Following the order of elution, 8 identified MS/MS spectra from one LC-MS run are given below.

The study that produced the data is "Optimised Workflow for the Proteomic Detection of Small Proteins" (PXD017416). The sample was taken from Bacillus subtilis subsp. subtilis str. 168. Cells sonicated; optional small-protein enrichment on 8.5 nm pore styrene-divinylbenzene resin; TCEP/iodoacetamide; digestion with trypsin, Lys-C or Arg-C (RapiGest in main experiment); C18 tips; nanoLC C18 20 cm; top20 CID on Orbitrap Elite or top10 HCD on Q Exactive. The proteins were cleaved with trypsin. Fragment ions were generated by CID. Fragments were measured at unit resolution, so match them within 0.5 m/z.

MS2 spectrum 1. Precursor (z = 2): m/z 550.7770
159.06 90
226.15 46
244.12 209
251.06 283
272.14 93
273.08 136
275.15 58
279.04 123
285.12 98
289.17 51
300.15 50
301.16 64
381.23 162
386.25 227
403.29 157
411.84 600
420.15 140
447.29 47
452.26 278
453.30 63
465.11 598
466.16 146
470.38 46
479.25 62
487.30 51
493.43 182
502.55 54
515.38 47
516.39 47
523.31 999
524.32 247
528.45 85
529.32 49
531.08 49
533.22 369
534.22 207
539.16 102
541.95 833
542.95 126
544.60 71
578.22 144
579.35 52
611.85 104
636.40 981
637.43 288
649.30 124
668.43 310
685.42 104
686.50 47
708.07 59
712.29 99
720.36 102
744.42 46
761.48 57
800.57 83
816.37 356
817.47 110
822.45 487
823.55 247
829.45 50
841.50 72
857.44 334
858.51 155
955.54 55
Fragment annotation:
* 244.12 = y2
* 381.23 = y3
* 452.26 = y4
* 523.31 = y5
* 636.40 = y6
* 822.45 = y7
* 411.84 = y7²⁺
* 493.43 = y8²⁺
* 279.04 = b2
* 465.11 = b3
* 578.22 = b4
* 649.30 = b5
* 720.36 = b6
* 857.44 = b7
* 226.15 = y2-H2O
* 447.29 = b3-H2O
* 251.06 = a2
* 829.45 = a7
* 541.95 = precursor-H2O²⁺
* 159.06 = immonium W
* 453.30 = y4 isotope
* 466.16 = b3 isotope
* 524.32 = y5 isotope
* 579.35 = b4 isotope
* 637.43 = y6 isotope
* 823.55 = y7 isotope
* 858.51 = b7 isotope
Suggested sequence: DYWIAAHPK
Certainty: 90%
PTMs: none
Mass error: -5.1 ppm
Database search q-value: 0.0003

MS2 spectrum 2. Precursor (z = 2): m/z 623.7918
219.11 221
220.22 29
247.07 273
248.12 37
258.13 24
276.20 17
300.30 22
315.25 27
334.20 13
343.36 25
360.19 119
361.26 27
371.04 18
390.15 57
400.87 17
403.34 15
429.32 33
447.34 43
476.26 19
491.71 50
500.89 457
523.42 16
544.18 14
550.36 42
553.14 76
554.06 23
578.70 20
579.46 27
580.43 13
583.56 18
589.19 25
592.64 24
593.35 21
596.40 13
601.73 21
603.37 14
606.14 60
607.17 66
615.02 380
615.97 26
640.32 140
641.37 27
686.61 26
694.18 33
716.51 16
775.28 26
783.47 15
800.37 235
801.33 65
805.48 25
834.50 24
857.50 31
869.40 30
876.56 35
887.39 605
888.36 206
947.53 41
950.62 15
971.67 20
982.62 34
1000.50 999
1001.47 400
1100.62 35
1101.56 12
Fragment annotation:
* 276.20 = y2
* 390.15 = y3
* 553.14 = y4
* 640.32 = y5
* 800.37 = y6
* 887.39 = y7
* 1000.50 = y8
* 500.89 = y8²⁺
* 550.36 = y9²⁺
* 247.07 = b2
* 360.19 = b3
* 447.34 = b4
* 607.17 = b5
* 694.18 = b6
* 857.50 = b7
* 1100.62 = b9
* 258.13 = y2-H2O
* 869.40 = y7-H2O
* 429.32 = b4-H2O
* 589.19 = b5-H2O
* 219.11 = a2
* 615.02 = precursor-H2O²⁺
* 361.26 = b3 isotope
* 554.06 = y4 isotope
* 641.37 = y5 isotope
* 801.33 = y6 isotope
* 888.36 = y7 isotope
* 1001.47 = y8 isotope
* 1101.56 = b9 isotope
Suggested sequence: FVLSC(cam)SYNEK
Certainty: 99%
PTMs: carbamidomethylation on C5
Mass error: -0.7 ppm
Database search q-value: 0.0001

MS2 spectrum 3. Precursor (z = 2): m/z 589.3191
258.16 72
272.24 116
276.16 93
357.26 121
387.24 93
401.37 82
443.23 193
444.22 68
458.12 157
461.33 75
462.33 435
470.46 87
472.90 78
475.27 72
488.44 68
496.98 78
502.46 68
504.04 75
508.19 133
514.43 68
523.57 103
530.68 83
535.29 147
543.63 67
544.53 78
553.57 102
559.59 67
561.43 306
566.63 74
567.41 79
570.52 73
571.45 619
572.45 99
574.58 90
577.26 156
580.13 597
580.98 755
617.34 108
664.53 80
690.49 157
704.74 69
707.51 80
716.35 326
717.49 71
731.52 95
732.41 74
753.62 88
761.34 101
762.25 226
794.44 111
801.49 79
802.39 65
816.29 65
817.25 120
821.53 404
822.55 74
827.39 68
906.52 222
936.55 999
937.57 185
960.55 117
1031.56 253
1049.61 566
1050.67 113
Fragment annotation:
* 462.33 = y4
* 561.43 = y5
* 690.49 = y6
* 821.53 = y7
* 936.55 = y8
* 1049.61 = y9
* 357.26 = b3
* 488.44 = b4
* 617.34 = b5
* 716.35 = b6
* 960.55 = b8
* 1031.56 = b9
* 470.46 = b4-H2O
* 580.13 = precursor-H2O²⁺
* 717.49 = b6 isotope
* 822.55 = y7 isotope
* 937.57 = y8 isotope
* 1050.67 = y9 isotope
Suggested sequence: KIDMEVPFAK
Certainty: 99%
PTMs: none
Mass error: +2.0 ppm
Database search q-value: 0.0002

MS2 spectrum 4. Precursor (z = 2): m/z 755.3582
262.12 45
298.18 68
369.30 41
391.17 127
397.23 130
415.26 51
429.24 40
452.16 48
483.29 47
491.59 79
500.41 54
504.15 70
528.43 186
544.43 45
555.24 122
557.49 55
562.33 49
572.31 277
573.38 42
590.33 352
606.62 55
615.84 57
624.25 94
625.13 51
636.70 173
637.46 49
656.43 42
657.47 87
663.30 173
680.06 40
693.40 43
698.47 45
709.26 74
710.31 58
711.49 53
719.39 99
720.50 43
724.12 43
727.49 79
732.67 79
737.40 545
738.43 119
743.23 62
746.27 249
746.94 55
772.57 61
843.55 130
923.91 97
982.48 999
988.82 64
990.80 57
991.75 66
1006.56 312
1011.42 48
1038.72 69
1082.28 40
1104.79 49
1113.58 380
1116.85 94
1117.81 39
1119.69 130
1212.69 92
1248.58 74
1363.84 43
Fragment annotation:
* 397.23 = y3
* 657.47 = y5
* 772.57 = y6
* 843.55 = y7
* 1006.56 = y8
* 1119.69 = y9
* 698.47 = y11²⁺
* 262.12 = b2
* 391.17 = b3
* 1113.58 = b9
* 1363.84 = b11
* 746.27 = precursor-H2O²⁺
Suggested sequence: NFEIYADMEHLK
Certainty: 99%
PTMs: none
Mass error: +3.2 ppm
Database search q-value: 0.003

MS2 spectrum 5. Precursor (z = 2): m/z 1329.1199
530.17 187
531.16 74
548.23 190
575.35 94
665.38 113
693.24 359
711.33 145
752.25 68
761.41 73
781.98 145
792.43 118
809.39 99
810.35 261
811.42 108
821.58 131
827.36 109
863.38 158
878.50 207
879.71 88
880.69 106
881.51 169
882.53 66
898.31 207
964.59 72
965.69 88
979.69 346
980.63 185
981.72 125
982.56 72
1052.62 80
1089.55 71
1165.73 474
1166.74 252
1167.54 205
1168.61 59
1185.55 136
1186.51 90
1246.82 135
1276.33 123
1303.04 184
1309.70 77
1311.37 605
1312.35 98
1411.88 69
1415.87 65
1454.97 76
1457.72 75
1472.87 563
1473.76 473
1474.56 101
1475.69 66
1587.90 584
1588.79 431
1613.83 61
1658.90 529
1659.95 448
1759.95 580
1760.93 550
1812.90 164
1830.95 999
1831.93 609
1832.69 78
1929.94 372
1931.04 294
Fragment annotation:
* 575.35 = y5
* 821.58 = y7
* 878.50 = y8
* 979.69 = y9
* 1165.73 = y11
* 1415.87 = y13
* 1472.87 = y14
* 1587.90 = y15
* 1658.90 = y16
* 1759.95 = y17
* 880.69 = y17²⁺
* 1830.95 = y18
* 1929.94 = y19
* 965.69 = y19²⁺
* 827.36 = b7
* 1185.55 = b11
* 1812.90 = y18-H2O
* 548.23 = b5-NH3
* 711.33 = b6-NH3
* 809.39 = b7-H2O
* 810.35 = b7-NH3
* 881.51 = b8-NH3
* 1052.62 = b10-H2O
* 811.42 = b7-NH3 isotope
* 882.53 = b8-NH3 isotope
* 980.63 = y9 isotope
* 1166.74 = y11 isotope
* 1186.51 = b11 isotope
* 1473.76 = y14 isotope
* 1588.79 = y15 isotope
* 1659.95 = y16 isotope
* 1760.93 = y17 isotope
* 1831.93 = y18 isotope
* 1931.04 = y19 isotope
Suggested sequence: QYGDTYVATADGSYGETGFVTDVIK
Certainty: 99%
PTMs: none
Mass error: +2.7 ppm
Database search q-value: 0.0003

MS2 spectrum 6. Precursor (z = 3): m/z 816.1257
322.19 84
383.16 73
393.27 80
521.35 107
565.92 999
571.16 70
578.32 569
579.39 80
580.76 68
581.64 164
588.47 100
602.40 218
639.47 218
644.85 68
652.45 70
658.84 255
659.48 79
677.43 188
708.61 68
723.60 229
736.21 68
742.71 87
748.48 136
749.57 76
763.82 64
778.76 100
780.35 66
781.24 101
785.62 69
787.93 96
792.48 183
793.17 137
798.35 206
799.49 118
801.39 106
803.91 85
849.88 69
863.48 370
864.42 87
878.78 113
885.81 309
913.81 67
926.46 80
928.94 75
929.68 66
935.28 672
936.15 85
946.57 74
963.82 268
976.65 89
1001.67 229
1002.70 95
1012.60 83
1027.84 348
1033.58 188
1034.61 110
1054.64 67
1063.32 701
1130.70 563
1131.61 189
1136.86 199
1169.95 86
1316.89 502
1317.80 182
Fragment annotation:
* 322.19 = y2
* 393.27 = y3
* 521.35 = y4
* 578.32 = y5
* 677.43 = y6
* 748.48 = y7
* 863.48 = y8
* 976.65 = y9
* 1033.58 = y10
* 1130.70 = y11
* 565.92 = y11²⁺
* 639.47 = y12²⁺
* 723.60 = y14²⁺
* 778.76 = y22³⁺
* 1001.67 = b9
* 1316.89 = b12
* 658.84 = b12²⁺
* 736.21 = b14²⁺
* 792.48 = b15²⁺
* 885.81 = b17²⁺
* 935.28 = b18²⁺
* 963.82 = b19²⁺
* 1027.84 = b20²⁺
* 1063.32 = b21²⁺
* 1136.86 = b22²⁺
* 579.39 = y5 isotope
* 749.57 = y7 isotope
* 864.42 = y8 isotope
* 1002.70 = b9 isotope
* 1034.61 = y10 isotope
* 1131.61 = y11 isotope
* 1317.80 = b12 isotope
Suggested sequence: IINIHPSLLPAFPGIDAVGQAFR
Certainty: 99%
PTMs: none
Mass error: +0.8 ppm
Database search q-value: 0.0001

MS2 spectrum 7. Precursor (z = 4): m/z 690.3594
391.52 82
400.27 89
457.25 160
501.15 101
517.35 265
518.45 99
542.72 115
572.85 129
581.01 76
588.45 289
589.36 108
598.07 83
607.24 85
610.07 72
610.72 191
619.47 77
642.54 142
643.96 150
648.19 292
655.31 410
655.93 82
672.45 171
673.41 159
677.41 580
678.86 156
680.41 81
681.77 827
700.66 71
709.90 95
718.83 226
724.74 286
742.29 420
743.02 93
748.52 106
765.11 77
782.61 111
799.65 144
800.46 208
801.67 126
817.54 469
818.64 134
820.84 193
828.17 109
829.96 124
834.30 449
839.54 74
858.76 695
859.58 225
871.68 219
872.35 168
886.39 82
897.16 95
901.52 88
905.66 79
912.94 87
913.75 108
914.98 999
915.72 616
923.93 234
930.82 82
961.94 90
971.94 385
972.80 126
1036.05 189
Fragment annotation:
* 517.35 = y4
* 588.45 = y5
* 817.54 = y7
* 700.66 = y12²⁺
* 765.11 = y13²⁺
* 800.46 = b7
* 680.41 = b12²⁺
* 858.76 = b15²⁺
* 914.98 = b16²⁺
* 971.94 = b17²⁺
* 518.45 = y4 isotope
* 589.36 = y5 isotope
* 818.64 = y7 isotope
Suggested sequence: HLTTMSELSTEEIKDLLQTAQELK
Certainty: 99%
PTMs: none
Mass error: -0.8 ppm
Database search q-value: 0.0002

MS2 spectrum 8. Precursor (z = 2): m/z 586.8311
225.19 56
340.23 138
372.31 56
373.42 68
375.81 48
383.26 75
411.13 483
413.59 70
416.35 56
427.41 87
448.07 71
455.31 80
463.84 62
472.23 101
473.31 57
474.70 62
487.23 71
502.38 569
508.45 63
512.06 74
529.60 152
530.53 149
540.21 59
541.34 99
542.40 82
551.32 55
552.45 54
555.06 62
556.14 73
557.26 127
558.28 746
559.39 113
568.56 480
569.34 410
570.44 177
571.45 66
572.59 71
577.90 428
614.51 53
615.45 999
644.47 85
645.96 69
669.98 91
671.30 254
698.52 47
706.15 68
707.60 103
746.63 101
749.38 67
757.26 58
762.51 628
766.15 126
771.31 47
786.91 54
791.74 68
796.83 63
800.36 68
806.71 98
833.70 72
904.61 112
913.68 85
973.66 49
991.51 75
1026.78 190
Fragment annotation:
* 502.38 = y4
* 615.45 = y5
* 762.51 = y6
* 833.70 = y7
* 225.19 = b2
* 340.23 = b3
* 411.13 = b4
* 558.28 = b5
* 671.30 = b6
* 800.36 = b7
* 540.21 = b5-H2O
* 541.34 = b5-NH3
* 383.26 = a4
* 577.90 = precursor-H2O²⁺
* 559.39 = b5 isotope
Suggested sequence: (pyro)-QLDAFIELLK
Certainty: 99%
PTMs: cyclisation to pyroglutamate on the N-terminus
Mass error: -1.0 ppm
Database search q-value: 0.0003